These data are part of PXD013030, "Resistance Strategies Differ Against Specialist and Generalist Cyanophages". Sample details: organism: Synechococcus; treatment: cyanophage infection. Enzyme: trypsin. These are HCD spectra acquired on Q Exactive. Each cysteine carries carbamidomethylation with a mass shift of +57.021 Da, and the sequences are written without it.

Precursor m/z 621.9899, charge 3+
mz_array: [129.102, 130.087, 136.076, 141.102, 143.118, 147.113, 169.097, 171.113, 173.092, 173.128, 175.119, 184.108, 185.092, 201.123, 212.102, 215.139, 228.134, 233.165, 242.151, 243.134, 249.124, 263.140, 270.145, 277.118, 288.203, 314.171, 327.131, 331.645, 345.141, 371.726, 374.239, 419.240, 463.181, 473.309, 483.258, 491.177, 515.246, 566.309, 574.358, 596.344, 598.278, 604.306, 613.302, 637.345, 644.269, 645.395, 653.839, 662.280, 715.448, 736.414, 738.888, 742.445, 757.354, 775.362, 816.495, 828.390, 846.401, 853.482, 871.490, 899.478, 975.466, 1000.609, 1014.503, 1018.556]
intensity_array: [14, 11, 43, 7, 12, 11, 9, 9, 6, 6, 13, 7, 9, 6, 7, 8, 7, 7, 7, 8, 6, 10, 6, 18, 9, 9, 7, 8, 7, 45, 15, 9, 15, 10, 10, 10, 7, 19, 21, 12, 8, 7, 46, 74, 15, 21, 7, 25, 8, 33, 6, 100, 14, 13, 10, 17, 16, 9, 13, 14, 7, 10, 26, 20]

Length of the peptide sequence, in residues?
It contains 18 residues.

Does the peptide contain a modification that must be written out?
Affirmative: oxidation on M7.

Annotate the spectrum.
y1-H2O = 129.102, y1-NH3 = 130.087, internal PA-CO = 141.102, a2 = 143.118, y1 = 147.113, internal PA = 169.097, b2 = 171.113, internal AT = 173.092, internal TV-CO = 173.128, internal TV = 201.123, internal NI = 228.134, internal FE-CO = 249.124, internal PAT = 270.145, internal FE = 277.118, internal GTDA = 345.141, y7²⁺ = 371.726, y3 = 374.239, y4 = 473.309, internal PATVN = 483.258, b6 = 515.246, y5 = 574.358, internal PATVNI = 596.344, b7-H2O = 644.269, y6 = 645.395, b7 = 662.280, y7 = 742.445, b8-H2O = 757.354, b8 = 775.362, b9-H2O = 828.390, b9 = 846.401, y8-H2O = 853.482, y8 = 871.490, b10-H2O = 975.466, y9 = 1018.556

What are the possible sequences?
LGTDAGM[+15.9949]LAFEPATVNIK
Confidence: 0.99

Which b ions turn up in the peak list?
b2, b6, b7, b8 and b9.

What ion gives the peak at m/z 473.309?
m/z 473.309 is labelled y4, which refers to the last 4 residues (VNIK), charge 1+.

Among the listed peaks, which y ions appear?
y1, y3, y4, y5, y6, y7, y8 and y9.